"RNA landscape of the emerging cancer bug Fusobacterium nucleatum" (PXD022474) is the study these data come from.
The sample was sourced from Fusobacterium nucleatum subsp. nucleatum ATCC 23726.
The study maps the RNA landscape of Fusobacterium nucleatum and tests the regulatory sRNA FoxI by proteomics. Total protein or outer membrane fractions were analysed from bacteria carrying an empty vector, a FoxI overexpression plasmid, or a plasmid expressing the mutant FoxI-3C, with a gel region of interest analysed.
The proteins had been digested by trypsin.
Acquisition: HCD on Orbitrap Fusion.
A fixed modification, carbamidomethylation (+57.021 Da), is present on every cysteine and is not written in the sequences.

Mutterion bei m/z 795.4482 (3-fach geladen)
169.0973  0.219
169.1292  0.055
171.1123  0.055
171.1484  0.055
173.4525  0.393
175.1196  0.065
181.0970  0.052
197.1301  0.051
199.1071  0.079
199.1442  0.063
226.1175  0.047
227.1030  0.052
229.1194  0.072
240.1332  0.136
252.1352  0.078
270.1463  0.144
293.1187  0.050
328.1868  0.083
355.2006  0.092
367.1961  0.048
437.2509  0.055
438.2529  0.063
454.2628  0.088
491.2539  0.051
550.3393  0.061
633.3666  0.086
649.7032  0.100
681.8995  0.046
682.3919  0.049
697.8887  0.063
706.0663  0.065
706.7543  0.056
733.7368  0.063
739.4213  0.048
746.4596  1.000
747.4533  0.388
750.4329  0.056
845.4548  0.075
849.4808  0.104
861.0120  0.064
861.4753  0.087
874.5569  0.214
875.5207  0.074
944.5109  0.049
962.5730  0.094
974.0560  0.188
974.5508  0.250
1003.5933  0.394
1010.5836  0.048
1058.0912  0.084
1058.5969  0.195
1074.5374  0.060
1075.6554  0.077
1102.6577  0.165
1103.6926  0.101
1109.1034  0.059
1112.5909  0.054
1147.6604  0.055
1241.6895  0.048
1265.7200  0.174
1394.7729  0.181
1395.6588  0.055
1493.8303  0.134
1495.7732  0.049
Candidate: APTPAPEKVVEYVEKPVIVYR (99%)
Modifications: none | Explained intensity: 63% | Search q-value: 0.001 | Species: Fusobacterium nucleatum | Precursor neutral mass: 2383.323 Da | Cleavage: one end was not made by the enzyme | Residues whose order the peaks leave open: A1-P2, P6-E7, K8-V9, P16-V17, V19-Y20
Marked peaks: y1 175.1196, y3 437.2509, y4 550.3393, y6 746.4596, y7 874.5569, y8 1003.5933, y9 1102.6577, y10 1265.7200, y10(2+) 633.3666, y11 1394.7729, y11(2+) 697.8887, y12 1493.8303, y14(2+) 861.0120, y16(2+) 974.0560, y18(2+) 1058.0912, y19(3+) 739.4213, b2 169.0973, b3 270.1463, b4 367.1961, b18(2+) 974.5508, b3-H2O 252.1352, internal-PT-CO 171.1123, internal-VV-CO 171.1484, internal-PT-H2O 181.0970, internal-PV 197.1301, internal-PT 199.1071, internal-VV 199.1442, internal-PE 227.1030, internal-VE 229.1194, internal-VVE 328.1868, internal-PEK 355.2006, internal-VVEY 491.2539, y18(2+) iso1 1058.5969